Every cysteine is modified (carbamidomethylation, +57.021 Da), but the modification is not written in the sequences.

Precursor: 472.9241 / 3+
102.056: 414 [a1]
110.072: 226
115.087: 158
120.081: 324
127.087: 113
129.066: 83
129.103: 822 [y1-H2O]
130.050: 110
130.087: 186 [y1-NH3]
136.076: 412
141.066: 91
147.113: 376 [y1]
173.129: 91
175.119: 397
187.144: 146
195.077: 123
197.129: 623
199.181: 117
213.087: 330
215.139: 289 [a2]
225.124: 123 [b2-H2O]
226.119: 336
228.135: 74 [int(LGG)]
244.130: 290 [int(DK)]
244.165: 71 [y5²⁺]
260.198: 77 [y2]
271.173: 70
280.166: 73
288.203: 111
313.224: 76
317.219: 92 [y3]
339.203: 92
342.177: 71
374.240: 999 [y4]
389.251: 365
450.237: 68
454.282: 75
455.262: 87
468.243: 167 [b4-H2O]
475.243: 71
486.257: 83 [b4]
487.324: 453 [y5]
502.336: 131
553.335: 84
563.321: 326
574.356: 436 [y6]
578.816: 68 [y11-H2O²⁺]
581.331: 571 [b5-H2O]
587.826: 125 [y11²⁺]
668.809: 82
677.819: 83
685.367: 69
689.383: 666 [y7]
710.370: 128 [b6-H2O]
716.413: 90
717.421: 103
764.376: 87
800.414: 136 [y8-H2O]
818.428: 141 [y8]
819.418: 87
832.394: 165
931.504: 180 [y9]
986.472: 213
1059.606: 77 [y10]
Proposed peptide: ELDKLEN[+0.9840]SLGGIK (prob. 99%)
Mods: deamidation on N7; Molecular formula: C61H105N15O23; Mass error: -0.2 ppm; Intensity explained: 53%; Cleavages seen: 11 of 12; Protein: Small ribosomal subunit protein uS2 (rpsB, A0A176X538); Position in protein: 140-152; Protein's organism: Enterobacter cloacae; Neutral mass: 1415.750 Da; Order taken from the database: E1-L2

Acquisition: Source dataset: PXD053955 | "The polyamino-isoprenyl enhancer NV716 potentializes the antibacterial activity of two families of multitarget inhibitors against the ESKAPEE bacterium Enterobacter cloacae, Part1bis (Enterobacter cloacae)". The analysed material came from Enterobacter cloacae. Recorded for this sample: strain: ATCC 23355; material: cell lysate; extract: streptavidin enrichment of click-labelled proteins. Protein cleavage by trypsin. Recorded on Q Exactive Plus. Charge deconvolution was applied to those fragments whose charge was readable.